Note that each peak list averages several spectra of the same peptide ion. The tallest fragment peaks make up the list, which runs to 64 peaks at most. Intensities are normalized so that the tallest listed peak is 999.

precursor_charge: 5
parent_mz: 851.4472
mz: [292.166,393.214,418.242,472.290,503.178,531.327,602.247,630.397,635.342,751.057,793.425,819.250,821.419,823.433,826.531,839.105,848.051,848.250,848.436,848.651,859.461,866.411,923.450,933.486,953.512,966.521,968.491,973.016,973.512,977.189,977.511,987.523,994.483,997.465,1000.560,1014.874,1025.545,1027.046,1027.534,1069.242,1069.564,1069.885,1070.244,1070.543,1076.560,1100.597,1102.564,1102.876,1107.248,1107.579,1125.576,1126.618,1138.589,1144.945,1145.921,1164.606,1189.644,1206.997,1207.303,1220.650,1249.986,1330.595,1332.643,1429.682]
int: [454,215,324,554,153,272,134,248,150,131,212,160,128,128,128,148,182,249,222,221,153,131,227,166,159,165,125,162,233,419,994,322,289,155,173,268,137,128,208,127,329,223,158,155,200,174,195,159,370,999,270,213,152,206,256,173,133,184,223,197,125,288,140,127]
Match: YKTIEWLNYIATELHKGFTPLFRPDTPEEYKPTVR, 90%
PTMs: none
Calculated mass: 4252.1997 Da
Bonds covered: 15 of 34
Peak annotations: 1107.579 y28^3 13C; 977.511 y25^3 13C; 472.290 y4; 292.166 b2; 977.189 y25^3; 1107.248 y28^3; 1069.564 y27^3 13C; 1125.576 y19^2; 1014.874 y26^3; 848.250 p-NH3^5 13C; 973.512 y16^2 13C; 1069.885 y27^3 13C2; 393.214 b3; 793.425 y20^3; 1144.945 y29^3; 1206.997 y30^3; 848.051 p-NH3^5; 1100.597 y9-H2O; 973.016 y16^2; 953.512 y24^3; 635.342 b5; 839.105 y21^3; 1189.644 y20^2; 821.419 b6; 1069.242 y27^3; 1249.986 y31^3

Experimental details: Sample: Escherichia coli. These are HCD spectra.